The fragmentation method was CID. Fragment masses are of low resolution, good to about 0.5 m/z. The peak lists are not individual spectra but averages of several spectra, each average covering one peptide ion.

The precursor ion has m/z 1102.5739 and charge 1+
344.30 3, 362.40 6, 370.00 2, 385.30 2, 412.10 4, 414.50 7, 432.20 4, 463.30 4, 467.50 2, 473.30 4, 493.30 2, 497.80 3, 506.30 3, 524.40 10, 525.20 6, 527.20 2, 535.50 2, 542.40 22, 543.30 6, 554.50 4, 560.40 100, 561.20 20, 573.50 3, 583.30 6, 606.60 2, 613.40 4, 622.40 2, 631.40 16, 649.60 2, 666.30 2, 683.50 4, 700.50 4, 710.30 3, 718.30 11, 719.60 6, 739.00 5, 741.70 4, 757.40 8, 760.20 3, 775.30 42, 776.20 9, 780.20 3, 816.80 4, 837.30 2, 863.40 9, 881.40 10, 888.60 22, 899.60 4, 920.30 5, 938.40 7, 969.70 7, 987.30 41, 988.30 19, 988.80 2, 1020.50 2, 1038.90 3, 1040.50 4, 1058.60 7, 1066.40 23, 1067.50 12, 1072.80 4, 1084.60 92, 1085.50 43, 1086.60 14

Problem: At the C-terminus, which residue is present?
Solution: Lysine, written K.

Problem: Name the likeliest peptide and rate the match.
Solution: DVLGSAPTGTGK (0.99)

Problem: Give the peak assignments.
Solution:
- 542.40: y6-H2O
- 543.30: y6-H2O M+1
- 560.40: y6
- 631.40: y7
- 718.30: y8
- 757.40: y9-H2O
- 775.30: y9
- 776.20: y9 M+1
- 881.40: b10-H2O
- 888.60: y10
- 987.30: y11
- 988.30: y11 M+1
- 1084.60: precursor-H2O